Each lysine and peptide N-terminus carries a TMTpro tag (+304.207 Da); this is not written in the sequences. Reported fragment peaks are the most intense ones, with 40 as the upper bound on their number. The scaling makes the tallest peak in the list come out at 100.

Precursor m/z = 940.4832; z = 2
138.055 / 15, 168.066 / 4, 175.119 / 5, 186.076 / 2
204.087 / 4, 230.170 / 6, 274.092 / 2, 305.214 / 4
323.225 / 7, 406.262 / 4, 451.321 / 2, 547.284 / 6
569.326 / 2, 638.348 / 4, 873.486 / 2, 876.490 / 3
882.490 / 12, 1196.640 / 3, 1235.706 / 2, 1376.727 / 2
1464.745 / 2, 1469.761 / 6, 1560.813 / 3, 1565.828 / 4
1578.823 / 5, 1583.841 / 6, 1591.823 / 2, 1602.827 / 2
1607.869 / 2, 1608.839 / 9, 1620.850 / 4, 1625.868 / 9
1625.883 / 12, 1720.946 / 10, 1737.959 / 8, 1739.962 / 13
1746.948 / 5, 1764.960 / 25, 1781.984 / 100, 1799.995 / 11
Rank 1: TYS[Phospho]LGSALRPSTSR [uncertain] / TYSLGS[Phospho]ALRPSTSR [outside chance]
Too few site-determining ions to place the modification firmly.
Protein: Vimentin (VIM, P08670)
Organism: Homo sapiens
Ions assigned under the best match:
- 175.12: y1
- 547.28: y5
- 406.26: b1
- 569.33: b2
- 1376.73: y13-H3PO4
- 638.35: b3-H3PO4
- 1235.71: b9-H3PO4
- 1607.87: b13-H3PO4
- 305.21: cleaved tag

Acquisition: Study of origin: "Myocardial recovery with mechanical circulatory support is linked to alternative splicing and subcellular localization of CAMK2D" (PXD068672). The sample comes from Homo sapiens. enzyme=trypsin. Instrument of acquisition: Q Exactive HF-X. Fragment m/z values are singly charged equivalents where a charge could be assigned, and as recorded otherwise.